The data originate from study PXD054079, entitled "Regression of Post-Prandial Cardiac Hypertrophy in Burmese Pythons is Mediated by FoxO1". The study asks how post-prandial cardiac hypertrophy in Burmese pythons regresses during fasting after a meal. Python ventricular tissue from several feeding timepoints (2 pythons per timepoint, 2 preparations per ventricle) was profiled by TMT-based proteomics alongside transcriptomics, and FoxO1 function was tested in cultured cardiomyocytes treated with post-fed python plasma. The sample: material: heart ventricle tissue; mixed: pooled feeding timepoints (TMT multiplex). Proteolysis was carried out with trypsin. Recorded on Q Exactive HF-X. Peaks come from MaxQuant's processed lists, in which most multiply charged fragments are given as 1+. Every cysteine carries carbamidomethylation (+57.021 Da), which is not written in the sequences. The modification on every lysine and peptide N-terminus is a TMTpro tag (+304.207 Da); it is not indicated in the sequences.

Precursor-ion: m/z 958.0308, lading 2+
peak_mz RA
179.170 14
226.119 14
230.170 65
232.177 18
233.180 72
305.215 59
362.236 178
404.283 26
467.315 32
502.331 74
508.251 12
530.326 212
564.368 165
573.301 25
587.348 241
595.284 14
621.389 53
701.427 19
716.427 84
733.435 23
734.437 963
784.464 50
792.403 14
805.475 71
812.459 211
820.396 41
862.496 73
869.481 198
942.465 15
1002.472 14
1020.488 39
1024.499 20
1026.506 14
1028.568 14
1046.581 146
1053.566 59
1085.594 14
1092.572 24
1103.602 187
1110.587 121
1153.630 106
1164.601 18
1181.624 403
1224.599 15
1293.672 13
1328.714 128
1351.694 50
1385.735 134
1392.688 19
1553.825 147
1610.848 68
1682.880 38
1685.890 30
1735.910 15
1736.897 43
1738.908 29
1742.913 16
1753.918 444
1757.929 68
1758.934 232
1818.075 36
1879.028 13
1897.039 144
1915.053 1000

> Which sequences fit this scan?
GPAGPQGPSGAP(ox)GP(ox)K
Assignment confidence: 90%
Also possible: none close

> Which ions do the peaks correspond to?
226.12 = int. PQ; 305.22 = tag ion; 362.24 = b1+; 502.33 = a3+; 508.25 = int. PAGPQG; 530.33 = b3+; 564.37 = y2+; 587.35 = b4+; 621.39 = y3+; 716.43 = y4-H2O+; 734.44 = y4+; 784.46 = a6+; 805.48 = y5+; 812.46 = b6+; 862.50 = y6+; 869.48 = b7+; 1028.57 = y8-H2O+; 1046.58 = y8+; 1053.57 = b9+; 1085.59 = y9-H2O+; 1092.57 = b10-H2O+; 1103.60 = y9+; 1110.59 = b10+; 1153.63 = a11+; 1164.60 = b11-NH3+; 1181.62 = b11+; 1328.71 = y11+; 1351.69 = b13+; 1385.74 = y12+; 1553.83 = y14+; 1915.05 = precursor+

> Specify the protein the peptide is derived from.
Collagen alpha-1(I) chain (COL1A1, A0A9F2KUT7), residues 407 to 421.

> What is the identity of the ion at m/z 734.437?
m/z 734.437 is due to y4+, that is, the last 4 residues (PGPK), charge 1+.